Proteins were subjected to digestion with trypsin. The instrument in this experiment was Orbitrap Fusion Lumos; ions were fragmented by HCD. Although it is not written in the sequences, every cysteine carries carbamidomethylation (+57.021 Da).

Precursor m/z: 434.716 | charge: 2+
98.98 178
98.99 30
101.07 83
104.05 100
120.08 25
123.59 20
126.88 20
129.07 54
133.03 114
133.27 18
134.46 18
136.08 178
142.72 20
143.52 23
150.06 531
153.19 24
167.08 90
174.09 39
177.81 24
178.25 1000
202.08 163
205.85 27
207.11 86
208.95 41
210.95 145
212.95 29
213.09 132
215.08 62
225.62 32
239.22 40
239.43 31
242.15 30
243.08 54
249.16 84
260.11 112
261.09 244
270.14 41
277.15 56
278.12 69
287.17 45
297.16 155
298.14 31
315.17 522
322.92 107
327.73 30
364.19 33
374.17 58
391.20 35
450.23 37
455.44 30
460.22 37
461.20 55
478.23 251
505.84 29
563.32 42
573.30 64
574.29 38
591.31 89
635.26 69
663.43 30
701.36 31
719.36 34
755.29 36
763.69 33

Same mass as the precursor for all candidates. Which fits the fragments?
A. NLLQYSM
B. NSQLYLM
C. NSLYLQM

Result: C, NSLYLQM. How many b and y ions does each candidate match? 2 for A, 3 for B and 7 for C.

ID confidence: very strong, 99%
Labelled peaks: 101.07 imm. Q | 104.05 imm. M | 136.08 imm. Y | 150.06 y(1) | 174.09 a(2) | 202.08 b(2) | 242.15 internal LQ | 249.16 internal LY-CO | 260.11 y(2)-H2O | 261.09 y(2)-NH3 | 277.15 internal LY | 278.12 y(2) | 287.17 a(3) | 297.16 b(3)-H2O | 298.14 b(3)-NH3 | 315.17 b(3) | 364.19 internal SLY | 374.17 y(3)-NH3 | 391.20 y(3) | 450.23 a(4) | 460.22 b(4)-H2O | 461.20 b(4)-NH3 | 478.23 b(4) | 563.32 a(5) | 573.30 b(5)-H2O | 574.29 b(5)-NH3 | 591.31 b(5) | 701.36 b(6)-H2O